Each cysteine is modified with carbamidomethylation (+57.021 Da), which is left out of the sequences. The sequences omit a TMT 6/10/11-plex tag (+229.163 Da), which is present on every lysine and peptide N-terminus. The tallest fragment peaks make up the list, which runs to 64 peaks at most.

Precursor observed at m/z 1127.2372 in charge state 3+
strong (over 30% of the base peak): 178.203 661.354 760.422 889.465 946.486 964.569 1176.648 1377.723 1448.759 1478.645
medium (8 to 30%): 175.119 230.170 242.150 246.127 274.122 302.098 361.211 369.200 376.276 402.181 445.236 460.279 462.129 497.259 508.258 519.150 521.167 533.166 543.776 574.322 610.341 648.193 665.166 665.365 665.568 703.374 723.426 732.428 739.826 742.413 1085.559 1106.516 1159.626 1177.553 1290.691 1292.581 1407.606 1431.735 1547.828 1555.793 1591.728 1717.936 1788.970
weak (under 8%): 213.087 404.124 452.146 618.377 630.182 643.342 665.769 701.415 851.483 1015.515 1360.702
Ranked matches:
#1 MVNSVEGCADDALAGLVASNPDLQLLQGHR (confidence 0.99)
Formula: C139[13C]4H236N41[15N]O48S2 | Theoretical neutral mass: 3378.6863 Da | Explained intensity: 74% | Backbone bonds with an ion: 26 of 29 | From protein: Triokinase/FMN cyclase (Tkfc, Q8VC30) | Position in protein: 6-35 | Stretches of unproven order: G15-L16, P21-D22, G28-H29
Assignments:
175.119 y1
213.087 internal PD
230.170 tag ion
242.150 internal LQ
302.098 internal ADD
361.211 b1
369.200 y3
404.124 internal GCAD
460.279 b2
462.129 internal CADD
497.259 y4
574.322 b3
610.341 y5
643.342 b4-H2O
661.354 b4
723.426 y6
732.428 a5
742.413 b5-H2O
760.422 b5
851.483 y7
889.465 b6
946.486 b7
964.569 y8
1106.516 b8
1159.626 y10-NH3
1176.648 y10
1177.553 b9
1290.691 y11
1292.581 b10
1360.702 y12-NH3
1377.723 y12
1407.606 b11
1431.735 y13-NH3
1448.759 y13
1478.645 b12
1547.828 y14
1591.728 b13
1717.936 y16
1788.970 y17

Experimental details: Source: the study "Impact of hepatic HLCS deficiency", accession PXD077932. Species sampled: Mus musculus. Sample details: run type: fraction series; material: liver; genotype: Hlcs floxed; time: 24 h fasted; tmt mix: eGFP-injected control and iCre-injected Hlcs liver knockout; fraction: 3. Proteolysis was carried out with trypsin. Spectra were acquired by HCD fragmentation; the instrument was Orbitrap Fusion Lumos.